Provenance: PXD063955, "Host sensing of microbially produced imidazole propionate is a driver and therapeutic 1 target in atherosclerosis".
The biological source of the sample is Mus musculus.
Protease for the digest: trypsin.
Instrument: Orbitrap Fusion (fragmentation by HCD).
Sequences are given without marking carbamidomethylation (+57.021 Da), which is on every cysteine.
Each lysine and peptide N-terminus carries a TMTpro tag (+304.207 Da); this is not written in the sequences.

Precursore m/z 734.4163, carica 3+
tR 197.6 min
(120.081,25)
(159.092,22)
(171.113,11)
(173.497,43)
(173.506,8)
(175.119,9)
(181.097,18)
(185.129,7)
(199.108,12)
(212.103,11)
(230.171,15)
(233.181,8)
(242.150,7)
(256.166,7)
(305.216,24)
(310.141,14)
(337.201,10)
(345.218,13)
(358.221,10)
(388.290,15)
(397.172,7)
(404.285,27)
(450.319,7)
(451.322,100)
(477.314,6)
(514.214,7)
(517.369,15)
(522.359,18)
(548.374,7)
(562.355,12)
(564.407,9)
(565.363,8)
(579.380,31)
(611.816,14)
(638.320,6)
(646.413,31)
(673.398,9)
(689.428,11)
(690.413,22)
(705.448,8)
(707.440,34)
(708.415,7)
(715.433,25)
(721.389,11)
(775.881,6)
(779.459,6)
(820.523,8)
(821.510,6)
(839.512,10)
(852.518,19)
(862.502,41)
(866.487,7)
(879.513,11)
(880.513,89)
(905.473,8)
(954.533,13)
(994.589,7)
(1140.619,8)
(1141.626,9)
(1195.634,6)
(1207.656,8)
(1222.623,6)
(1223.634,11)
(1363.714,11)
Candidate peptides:
1. VLESFPTESSIQQK, probability 0.99
Chemical formula: C86[13C]14H163N19[15N]4O31
Error: +1.6 ppm
Explained intensity: 58%
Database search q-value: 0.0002
Protein: Protein zyg-11 homolog B (Zyg11b, Q3UFS0)
Residues: 547-560
Residues the ladder does not order: S4-F5, P6-E8
Peak annotations: 451.322 y1 +K | 579.380 y2 +Q | 707.440 y3 +Q | 820.523 y4 +I | 994.589 y6 +SS | 404.285 b1 +V | 517.369 b2 +L | 646.413 b3 +E | 880.513 b5 +SF | 1207.656 b8 +PTE | 562.355 y2-17 | 689.428 y3-18 | 690.413 y3-17 | 715.433 b4-18 | 862.502 b5-18 | 1363.714 b10-18 | 852.518 a5 | 171.113 internal-PT-28 | 181.097 internal-PT-18 | 199.108 internal-PT | 242.150 internal-IQ | 120.081 immonium F | 305.216 whole tag